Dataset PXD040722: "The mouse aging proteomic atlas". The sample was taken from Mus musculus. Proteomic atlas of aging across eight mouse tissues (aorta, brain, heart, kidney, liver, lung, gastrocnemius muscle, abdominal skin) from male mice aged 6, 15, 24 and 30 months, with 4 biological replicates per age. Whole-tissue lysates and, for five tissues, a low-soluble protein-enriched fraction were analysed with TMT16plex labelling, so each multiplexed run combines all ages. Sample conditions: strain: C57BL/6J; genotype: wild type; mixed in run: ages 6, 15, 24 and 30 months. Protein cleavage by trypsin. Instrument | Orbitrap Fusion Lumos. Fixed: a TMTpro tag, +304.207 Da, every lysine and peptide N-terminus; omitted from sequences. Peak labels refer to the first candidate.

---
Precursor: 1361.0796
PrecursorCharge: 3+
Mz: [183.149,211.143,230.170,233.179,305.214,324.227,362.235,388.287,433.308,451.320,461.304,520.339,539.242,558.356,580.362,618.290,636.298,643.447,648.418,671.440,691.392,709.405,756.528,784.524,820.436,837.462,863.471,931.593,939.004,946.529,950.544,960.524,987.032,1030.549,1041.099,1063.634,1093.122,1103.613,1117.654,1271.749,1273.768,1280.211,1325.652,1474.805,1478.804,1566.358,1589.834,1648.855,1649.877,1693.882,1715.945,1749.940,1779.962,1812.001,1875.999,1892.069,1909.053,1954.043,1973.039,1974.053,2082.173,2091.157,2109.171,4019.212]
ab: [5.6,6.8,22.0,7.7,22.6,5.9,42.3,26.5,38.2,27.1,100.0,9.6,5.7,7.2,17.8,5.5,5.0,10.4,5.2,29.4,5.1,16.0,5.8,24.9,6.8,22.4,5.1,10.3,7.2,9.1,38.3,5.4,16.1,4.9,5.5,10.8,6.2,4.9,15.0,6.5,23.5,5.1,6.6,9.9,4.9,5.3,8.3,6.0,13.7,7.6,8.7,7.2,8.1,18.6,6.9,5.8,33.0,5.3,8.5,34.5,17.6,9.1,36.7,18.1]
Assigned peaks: [(451.320, "y1"), (580.362, "y2"), (709.405, "y3"), (837.462, "y4"), (950.544, "y5"), (1063.634, "y6"), (1273.768, "y8"), (1875.999, "y14"), (987.032, "y15 2+"), (362.235, "b1"), (461.304, "b2"), (558.356, "b3"), (671.440, "b4"), (784.524, "b5"), (931.593, "b6"), (1117.654, "b8"), (1474.805, "b11"), (1589.834, "b12"), (2109.171, "b14"), (1103.613, "b15 2+"), (691.392, "y3-H2O"), (820.436, "y4-NH3"), (1812.001, "y14-CH4SO"), (1909.053, "y15-CH4SO"), (2091.157, "b14-H2O"), (433.308, "a2"), (643.447, "a4"), (756.528, "a5"), (183.149, "PI-CO internal"), (211.143, "PI internal"), (324.227, "PII internal"), (520.339, "SK internal"), (305.214, "intact tag")]
Possible sequences:
#1 GVPIIFADELDDSKPPPSSSM[Oxidation]PLILQEEK (prob. 99%)
Mods: oxidation on M21
Formula: C165[13C]21H301N35[15N]6O57S
Monoisotopic mass: 4080.2162 Da
Bonds covered: 18 of 28
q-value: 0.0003
Neutral mass: 4080.217 Da
Order not fixed by the main ion series: A7-D8, E9-D11, S13-K14, P16-M21, P22-L23